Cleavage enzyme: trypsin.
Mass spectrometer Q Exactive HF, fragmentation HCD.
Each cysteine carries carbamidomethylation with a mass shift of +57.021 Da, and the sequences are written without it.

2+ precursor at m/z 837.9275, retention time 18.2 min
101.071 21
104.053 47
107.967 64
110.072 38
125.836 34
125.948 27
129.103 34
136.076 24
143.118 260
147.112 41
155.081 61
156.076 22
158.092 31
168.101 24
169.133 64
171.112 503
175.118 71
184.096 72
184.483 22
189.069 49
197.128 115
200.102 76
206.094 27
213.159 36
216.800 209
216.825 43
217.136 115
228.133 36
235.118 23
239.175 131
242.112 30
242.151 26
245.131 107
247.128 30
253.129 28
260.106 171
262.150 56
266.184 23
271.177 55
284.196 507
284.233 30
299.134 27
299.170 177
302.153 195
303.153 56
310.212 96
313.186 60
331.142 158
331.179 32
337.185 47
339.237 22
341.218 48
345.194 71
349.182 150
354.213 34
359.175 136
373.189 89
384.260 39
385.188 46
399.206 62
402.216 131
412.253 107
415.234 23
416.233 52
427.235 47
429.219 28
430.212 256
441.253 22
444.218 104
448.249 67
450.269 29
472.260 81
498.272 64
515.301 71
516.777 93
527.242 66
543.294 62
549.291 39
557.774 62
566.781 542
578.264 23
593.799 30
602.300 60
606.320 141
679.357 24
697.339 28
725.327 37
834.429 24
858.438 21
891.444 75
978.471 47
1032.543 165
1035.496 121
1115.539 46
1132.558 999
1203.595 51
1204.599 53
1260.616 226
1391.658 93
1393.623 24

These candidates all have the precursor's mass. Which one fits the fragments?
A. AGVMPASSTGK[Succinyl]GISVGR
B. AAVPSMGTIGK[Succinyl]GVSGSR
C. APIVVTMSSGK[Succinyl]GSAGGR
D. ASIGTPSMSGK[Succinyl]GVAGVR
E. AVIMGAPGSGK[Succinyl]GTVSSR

AVIMGAPGSGK[Succinyl]GTVSSR, candidate E.

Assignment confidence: firm, 99%
Ion assignments:
- 175.118: y1
- 262.150: y2
- 349.182: y3
- 448.249: y4
- 549.291: y5
- 606.320: y6
- 834.429: y7
- 891.444: y8
- 978.471: y9
- 1035.496: y10
- 1132.558: y11
- 566.781: y11^2+
- 1203.595: y12
- 602.300: y12^2+
- 1260.616: y13
- 1391.658: y14
- 171.112: b2
- 284.196: b3
- 415.234: b4
- 472.260: b5
- 543.294: b6
- 158.092: y1-NH3
- 1115.539: y11-NH3
- 557.774: y11-H2O^2+
- 266.184: b3-H2O
- 679.357: b8-H2O
- 143.118: a2
- 515.301: a6
- 155.081: PG internal
- 189.069: MG internal
- 213.159: VI internal
- 217.136: IM-CO internal
- 242.112: PGS internal
- 245.131: IM internal
- 260.106: MGA internal
- 299.134: PGSG internal
- 302.153: IMG internal
- 373.189: IMGA internal
- 527.242: PGSGK[Succinyl] internal
- 104.053: M immonium
- 1204.599: y12 isotope